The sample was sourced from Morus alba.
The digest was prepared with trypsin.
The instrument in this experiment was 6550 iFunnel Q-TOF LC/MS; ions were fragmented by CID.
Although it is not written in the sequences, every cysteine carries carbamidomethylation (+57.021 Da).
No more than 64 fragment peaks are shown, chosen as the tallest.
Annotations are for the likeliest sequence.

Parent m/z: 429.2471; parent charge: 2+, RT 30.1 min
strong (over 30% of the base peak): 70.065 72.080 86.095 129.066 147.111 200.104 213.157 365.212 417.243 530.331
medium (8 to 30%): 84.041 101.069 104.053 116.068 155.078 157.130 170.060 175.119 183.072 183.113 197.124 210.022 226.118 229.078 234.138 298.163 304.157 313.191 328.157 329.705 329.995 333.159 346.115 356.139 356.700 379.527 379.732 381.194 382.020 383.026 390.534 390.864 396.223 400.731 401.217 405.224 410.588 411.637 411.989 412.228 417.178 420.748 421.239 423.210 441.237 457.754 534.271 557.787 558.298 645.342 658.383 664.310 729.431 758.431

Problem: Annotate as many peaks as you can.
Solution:
mz,ion
175.119,y1 +R
304.157,y2 +E
417.243,y3 +L
530.331,y4 +I
658.383,y5 +Q
729.431,y6 +A
365.212,y6 2+
400.731,y7 2+ +A
129.066,b2 +GA
200.104,b3 +A
328.157,b4 +Q
441.237,b5 +I
356.700,y6-NH3 2+
101.069,a2
86.095,imm L/I

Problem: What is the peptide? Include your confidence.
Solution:
1. GAAQILER (prob. 0.99)

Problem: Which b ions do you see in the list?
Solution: b2, b3, b4 and b5.